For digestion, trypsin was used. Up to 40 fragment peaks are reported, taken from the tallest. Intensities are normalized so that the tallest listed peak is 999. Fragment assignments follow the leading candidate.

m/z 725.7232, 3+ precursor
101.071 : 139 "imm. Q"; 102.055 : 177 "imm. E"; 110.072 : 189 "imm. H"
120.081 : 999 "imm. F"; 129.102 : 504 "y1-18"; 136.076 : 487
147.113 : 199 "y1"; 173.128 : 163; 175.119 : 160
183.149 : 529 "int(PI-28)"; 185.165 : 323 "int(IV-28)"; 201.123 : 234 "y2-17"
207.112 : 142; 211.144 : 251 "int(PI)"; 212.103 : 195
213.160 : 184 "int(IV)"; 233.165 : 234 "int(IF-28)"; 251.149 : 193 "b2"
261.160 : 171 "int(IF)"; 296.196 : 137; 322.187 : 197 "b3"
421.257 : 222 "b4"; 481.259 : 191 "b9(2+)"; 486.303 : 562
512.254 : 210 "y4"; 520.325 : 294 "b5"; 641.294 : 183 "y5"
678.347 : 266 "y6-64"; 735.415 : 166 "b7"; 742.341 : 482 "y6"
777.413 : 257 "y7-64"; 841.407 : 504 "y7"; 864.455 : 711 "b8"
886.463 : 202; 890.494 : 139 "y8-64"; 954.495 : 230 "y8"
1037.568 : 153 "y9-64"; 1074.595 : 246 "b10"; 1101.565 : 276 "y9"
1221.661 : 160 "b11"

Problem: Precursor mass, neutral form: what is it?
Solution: 2174.148 Da; that is (m/z − 1.00728) times 3.

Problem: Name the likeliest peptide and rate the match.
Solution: LHAVVSQEPIFIVTEFM(ox)AK (near certain)

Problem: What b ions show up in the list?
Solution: b2, b3, b4, b5, b7, b8, b9, b10 and b11.